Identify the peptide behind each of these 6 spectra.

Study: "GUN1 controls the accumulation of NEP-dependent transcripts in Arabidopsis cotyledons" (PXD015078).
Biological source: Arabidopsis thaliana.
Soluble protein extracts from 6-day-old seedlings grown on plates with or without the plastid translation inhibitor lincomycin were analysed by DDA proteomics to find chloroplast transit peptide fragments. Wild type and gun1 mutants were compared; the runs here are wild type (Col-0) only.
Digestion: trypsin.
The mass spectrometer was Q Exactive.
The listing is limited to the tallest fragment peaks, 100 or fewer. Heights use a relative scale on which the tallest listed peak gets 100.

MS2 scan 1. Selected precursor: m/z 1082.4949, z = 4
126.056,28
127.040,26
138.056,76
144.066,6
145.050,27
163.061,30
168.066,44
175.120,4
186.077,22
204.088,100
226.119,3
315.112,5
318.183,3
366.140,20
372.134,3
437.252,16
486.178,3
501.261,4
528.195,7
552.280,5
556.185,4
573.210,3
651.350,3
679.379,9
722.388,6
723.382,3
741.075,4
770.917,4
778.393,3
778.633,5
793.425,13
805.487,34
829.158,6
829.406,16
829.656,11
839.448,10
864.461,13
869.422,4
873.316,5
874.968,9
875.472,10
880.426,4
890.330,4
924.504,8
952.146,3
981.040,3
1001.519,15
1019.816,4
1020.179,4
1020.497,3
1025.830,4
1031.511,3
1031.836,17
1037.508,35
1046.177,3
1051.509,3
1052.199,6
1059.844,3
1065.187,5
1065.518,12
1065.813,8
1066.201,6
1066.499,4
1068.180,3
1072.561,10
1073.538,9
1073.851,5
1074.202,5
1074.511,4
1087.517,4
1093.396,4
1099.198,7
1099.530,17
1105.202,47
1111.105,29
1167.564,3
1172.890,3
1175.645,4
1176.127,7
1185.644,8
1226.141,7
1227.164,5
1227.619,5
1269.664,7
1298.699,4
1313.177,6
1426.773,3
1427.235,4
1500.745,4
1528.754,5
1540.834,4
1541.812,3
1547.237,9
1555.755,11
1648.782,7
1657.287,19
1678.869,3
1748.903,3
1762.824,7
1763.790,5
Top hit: C(cam)PGGN(HexNAc2Hex5)SSTEPYIVAHNQLLAHAAAVDVYR
Certainty: 0.90
PTMs: carbamidomethylation on C1 and an N-glycan of composition HexNAc2Hex5 on N5
Matched intensity: 63%
Backbone bonds with an ion: 23 of 28
Observed mass: 4325.950 Da
Labelled peaks:
  138.06 HexNAc fragment oxonium
  144.07 HexNAc fragment oxonium
  168.07 HexNAc-2H2O oxonium
  175.12 y1
  186.08 HexNAc-H2O oxonium
  204.09 HexNAc oxonium
  315.11 b3
  366.14 HexHexNAc oxonium
  372.13 b4
  437.25 y3
  486.18 b5
  501.26 y9^2+
  528.20 Hex2HexNAc oxonium
  552.28 y4
  556.19 b6-17
  573.21 b6
  651.35 y5
  722.39 y6
  741.08 y20^3+
  770.92 y14^2+
  778.39 Y0^4+
  793.43 y7
  829.16 Y1^4+
  829.41 Y1^4+ isotope
  829.66 Y1^4+ 2nd isotope
  839.45 y15^2+
  864.46 y8
  873.32 b9-17
  874.97 y16^2+
  875.47 y16^2+ isotope
  890.33 b9
  924.50 y17^2+
  981.04 y18^2+
  1001.52 y9
  1037.51 Y0^3+
  1072.56 y10
  1105.20 Y1^3+
  1111.11 y20^2+
  1172.89 Y2^3+
  1185.64 y11
  1226.14 y22^2+
  1269.66 y23^2+
  1313.18 y24^2+
  1426.77 y13
  1427.24 y27^2+
  1540.83 y14
  1555.76 Y0^2+
  1657.29 Y1^2+
  1748.90 y16

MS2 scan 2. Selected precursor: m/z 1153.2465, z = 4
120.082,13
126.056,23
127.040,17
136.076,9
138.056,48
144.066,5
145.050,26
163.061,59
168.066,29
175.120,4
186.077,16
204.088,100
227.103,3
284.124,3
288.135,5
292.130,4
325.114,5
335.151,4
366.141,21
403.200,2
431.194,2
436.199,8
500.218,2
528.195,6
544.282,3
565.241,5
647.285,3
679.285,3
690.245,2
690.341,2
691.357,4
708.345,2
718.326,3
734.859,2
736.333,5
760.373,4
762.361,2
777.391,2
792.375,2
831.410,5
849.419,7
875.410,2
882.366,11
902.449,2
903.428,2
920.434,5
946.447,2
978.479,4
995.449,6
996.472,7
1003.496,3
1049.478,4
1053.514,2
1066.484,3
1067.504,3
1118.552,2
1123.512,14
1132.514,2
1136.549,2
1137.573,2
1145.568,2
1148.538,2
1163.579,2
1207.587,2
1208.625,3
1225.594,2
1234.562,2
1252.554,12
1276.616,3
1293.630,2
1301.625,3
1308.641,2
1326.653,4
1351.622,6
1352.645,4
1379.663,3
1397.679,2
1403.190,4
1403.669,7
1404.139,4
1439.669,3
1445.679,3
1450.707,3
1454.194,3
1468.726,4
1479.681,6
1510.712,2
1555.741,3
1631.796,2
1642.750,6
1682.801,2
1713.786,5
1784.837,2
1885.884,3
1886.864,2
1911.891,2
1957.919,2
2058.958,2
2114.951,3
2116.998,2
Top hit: ASFPEGFLFGTATAAYQVEGAIN(HexNAc2Hex8)ETC(cam)R
Certainty: 0.90
PTMs: an N-glycan of composition HexNAc2Hex8 on N23 and carbamidomethylation on C26
Matched intensity: 57%
Backbone bonds with an ion: 20 of 26
Observed mass: 4608.957 Da
Labelled peaks:
  120.08 immonium F
  136.08 immonium Y
  138.06 HexNAc fragment oxonium
  144.07 HexNAc fragment oxonium
  168.07 HexNAc-2H2O oxonium
  175.12 y1
  186.08 HexNAc-H2O oxonium
  204.09 HexNAc oxonium
  227.10 int(PE)
  284.12 int(PEG)
  288.14 b3-18
  292.13 int(YQ)
  335.15 y2
  366.14 HexHexNAc oxonium
  403.20 b4
  431.19 int(FPEG)
  436.20 y3
  528.20 Hex2HexNAc oxonium
  544.28 int(PEGFL)
  565.24 y4
  679.29 y5
  718.33 b7-18
  736.33 b7
  792.38 y6
  831.41 b8-18
  849.42 b8
  920.43 y8
  978.48 b9-18
  996.47 b9
  1049.48 y9
  1053.51 b10
  1136.55 b11-18
  1148.54 y10
  1207.59 b12-18
  1225.59 b12
  1276.62 y11
  1301.63 y24^2+
  1308.64 b13-18
  1326.65 b13
  1379.66 b14-18
  1397.68 b14
  1439.67 y12
  1450.71 b15-18
  1454.19 Y0^2+
  1468.73 b15
  1510.71 y13
  1555.74 Y1^2+
  1631.80 b16
  1682.80 y15
  1911.89 y18
  2058.96 y19

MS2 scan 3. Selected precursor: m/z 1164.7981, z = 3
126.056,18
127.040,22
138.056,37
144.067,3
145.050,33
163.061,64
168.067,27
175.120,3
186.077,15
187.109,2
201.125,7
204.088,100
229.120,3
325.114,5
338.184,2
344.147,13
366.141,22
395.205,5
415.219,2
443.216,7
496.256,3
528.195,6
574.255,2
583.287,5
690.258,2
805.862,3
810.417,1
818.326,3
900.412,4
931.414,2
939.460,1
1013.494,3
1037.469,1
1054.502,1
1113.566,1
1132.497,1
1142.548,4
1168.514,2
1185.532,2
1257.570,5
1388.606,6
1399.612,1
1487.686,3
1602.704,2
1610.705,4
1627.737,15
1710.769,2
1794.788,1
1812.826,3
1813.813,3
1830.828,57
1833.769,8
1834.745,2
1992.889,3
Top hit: DIDVMDELN(HexNAc2Hex9)STGYR
Certainty: 0.90
PTMs: an N-glycan of composition HexNAc2Hex9 on N9
Matched intensity: 63%
Backbone bonds with an ion: 12 of 13
Observed mass: 3491.372 Da
Labelled peaks:
  138.06 HexNAc fragment oxonium
  144.07 HexNAc fragment oxonium
  168.07 HexNAc-2H2O oxonium
  175.12 y1
  186.08 HexNAc-H2O oxonium
  201.13 a2
  204.09 HexNAc oxonium
  229.12 b2
  338.18 y2
  344.15 b3
  366.14 HexHexNAc oxonium
  395.21 y3
  415.22 a4
  443.22 b4
  496.26 y4
  528.20 Hex2HexNAc oxonium
  574.26 b5
  583.29 y5
  810.42 y7
  818.33 b7
  931.41 b8
  939.46 y8
  1037.47 y9-17
  1132.50 b10
  1168.51 y10-17
  1185.53 y10
  1399.61 y12
  1627.74 Y0
  1830.83 Y1

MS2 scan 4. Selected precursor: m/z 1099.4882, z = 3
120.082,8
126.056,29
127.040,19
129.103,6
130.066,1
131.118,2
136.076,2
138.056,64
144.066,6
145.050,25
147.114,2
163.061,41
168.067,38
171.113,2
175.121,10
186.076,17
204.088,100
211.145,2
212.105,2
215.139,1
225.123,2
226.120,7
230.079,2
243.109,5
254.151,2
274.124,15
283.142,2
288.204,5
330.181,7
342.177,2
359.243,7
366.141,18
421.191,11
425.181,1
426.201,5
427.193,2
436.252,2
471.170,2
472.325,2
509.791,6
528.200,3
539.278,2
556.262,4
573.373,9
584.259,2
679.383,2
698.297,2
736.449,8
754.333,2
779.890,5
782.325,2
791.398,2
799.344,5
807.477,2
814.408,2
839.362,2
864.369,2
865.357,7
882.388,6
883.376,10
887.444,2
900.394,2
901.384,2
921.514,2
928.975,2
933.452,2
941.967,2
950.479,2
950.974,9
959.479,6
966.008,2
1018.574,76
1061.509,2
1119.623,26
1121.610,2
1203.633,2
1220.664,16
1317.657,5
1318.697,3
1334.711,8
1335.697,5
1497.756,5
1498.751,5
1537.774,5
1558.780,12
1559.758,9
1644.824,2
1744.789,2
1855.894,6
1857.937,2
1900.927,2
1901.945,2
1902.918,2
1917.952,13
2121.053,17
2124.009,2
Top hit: LC(cam)FYN(HexNAc2Hex6)TTPNAYTLALR
Certainty: 0.90
PTMs: carbamidomethylation on C2 and an N-glycan of composition HexNAc2Hex6 on N5
Matched intensity: 67%
Backbone bonds with an ion: 14 of 15
Observed mass: 3295.443 Da
Labelled peaks:
  120.08 immonium F
  136.08 immonium Y
  138.06 HexNAc fragment oxonium
  144.07 HexNAc fragment oxonium
  168.07 HexNAc-2H2O oxonium
  175.12 y1
  186.08 HexNAc-H2O oxonium
  204.09 HexNAc oxonium
  212.11 int(PN)
  215.14 int(TL)
  274.12 b2
  283.14 int(PNA)
  288.20 y2
  359.24 y3
  366.14 HexHexNAc oxonium
  421.19 b3
  425.18 int(FYN)
  471.17 int(C(cam)FY)
  472.33 y4
  509.79 y9^2+
  528.20 Hex2HexNAc oxonium
  556.26 a4
  573.37 y5
  584.26 b4
  698.30 b5
  736.45 y6
  782.33 b6-17
  799.34 b6
  807.48 y7
  814.41 y14-17^2+
  882.39 b7-18
  883.38 b7-17
  900.39 b7
  921.51 y8
  959.48 Y0^2+
  1018.57 y9
  1119.62 y10
  1203.63 y11-17
  1220.66 y11
  1334.71 y12
  1497.76 y13
  1498.75 y13 isotope
  1644.82 y14
  1917.95 Y0
  2121.05 Y1

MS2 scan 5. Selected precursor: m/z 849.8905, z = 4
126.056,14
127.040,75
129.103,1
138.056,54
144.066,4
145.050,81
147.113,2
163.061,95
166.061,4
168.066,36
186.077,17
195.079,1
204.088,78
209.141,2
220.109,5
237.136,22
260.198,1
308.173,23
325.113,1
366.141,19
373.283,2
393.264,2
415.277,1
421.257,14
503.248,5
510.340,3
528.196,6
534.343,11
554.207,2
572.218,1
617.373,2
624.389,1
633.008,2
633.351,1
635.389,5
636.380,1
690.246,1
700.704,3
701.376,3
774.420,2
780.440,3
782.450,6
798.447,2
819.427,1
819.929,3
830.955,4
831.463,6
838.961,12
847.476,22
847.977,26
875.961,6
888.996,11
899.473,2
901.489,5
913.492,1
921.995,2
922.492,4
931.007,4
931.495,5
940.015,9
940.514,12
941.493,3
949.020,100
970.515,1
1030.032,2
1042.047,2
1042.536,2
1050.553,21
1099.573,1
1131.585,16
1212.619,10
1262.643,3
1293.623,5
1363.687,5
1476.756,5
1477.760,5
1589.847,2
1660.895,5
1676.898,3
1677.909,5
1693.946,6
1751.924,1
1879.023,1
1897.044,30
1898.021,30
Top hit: VHAILTYN(HexNAc2Hex8)GTNHLIK
Certainty: 0.90
PTMs: an N-glycan of composition HexNAc2Hex8 on N8
Matched intensity: 55%
Backbone bonds with an ion: 12 of 14
Observed mass: 3395.533 Da
Labelled peaks:
  129.10 y1-18
  138.06 HexNAc fragment oxonium
  144.07 HexNAc fragment oxonium
  147.11 y1
  168.07 HexNAc-2H2O oxonium
  186.08 HexNAc-H2O oxonium
  204.09 HexNAc oxonium
  209.14 a2
  237.14 b2
  260.20 y2
  308.17 b3
  366.14 HexHexNAc oxonium
  373.28 y3
  393.26 a4
  421.26 b4
  510.34 y4
  528.20 Hex2HexNAc oxonium
  534.34 b5
  617.37 b6-18
  624.39 y5
  633.01 Y1^3+
  635.39 b6
  700.70 Y2^3+
  774.42 b14^2+
  780.44 b7-18
  782.45 y7
  798.45 b7
  847.48 Y0^2+
  847.98 Y0^2+ isotope
  949.02 Y1^2+
  1042.54 y9-17
  1050.55 Y2^2+
  1131.59 Y3^2+
  1212.62 Y4^2+
  1293.62 Y5^2+
  1693.95 Y0
  1897.04 Y1

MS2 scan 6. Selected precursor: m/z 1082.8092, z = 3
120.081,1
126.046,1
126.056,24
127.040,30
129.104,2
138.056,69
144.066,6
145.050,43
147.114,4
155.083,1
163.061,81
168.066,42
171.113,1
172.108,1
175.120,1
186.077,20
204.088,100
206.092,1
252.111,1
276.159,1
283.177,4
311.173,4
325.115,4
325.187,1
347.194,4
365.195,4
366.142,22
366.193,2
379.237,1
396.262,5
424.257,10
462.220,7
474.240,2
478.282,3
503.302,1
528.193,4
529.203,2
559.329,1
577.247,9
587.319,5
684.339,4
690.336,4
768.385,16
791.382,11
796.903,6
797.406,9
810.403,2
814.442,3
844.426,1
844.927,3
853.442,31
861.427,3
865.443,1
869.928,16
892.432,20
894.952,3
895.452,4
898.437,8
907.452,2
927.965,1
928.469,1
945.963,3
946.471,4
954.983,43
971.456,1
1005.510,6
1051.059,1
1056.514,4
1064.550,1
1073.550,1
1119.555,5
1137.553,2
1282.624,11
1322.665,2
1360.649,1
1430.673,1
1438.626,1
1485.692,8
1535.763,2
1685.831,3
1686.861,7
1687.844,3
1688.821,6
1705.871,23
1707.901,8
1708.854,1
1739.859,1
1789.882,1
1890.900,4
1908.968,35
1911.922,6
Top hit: IGPGVYN(HexNAc2Hex7)LTTLDDAEK
Certainty: 0.90
PTMs: an N-glycan of composition HexNAc2Hex7 on N7
Matched intensity: 63%
Backbone bonds with an ion: 14 of 15
Observed mass: 3245.406 Da
Labelled peaks:
  129.10 y1-18
  138.06 HexNAc fragment oxonium
  144.07 HexNAc fragment oxonium
  147.11 y1
  155.08 int(GP)
  168.07 HexNAc-2H2O oxonium
  171.11 b2
  186.08 HexNAc-H2O oxonium
  204.09 HexNAc oxonium
  276.16 y2
  311.17 int(GPGV)
  325.19 b4
  347.19 y3
  366.14 HexHexNAc oxonium
  396.26 a5
  424.26 b5
  462.22 y4
  528.19 Hex2HexNAc oxonium
  559.33 a6
  577.25 y5
  587.32 b6
  684.34 b7-17
  690.34 y6
  768.39 y14^2+
  791.38 y7
  796.90 y15^2+
  797.41 y15^2+ isotope
  814.44 b8
  853.44 Y0^2+
  892.43 y8
  954.98 Y1^2+
  1005.51 y9
  1056.51 Y2^2+
  1119.56 y10
  1137.55 Y3^2+
  1282.62 y11
  1535.76 y14
  1705.87 Y0
  1908.97 Y1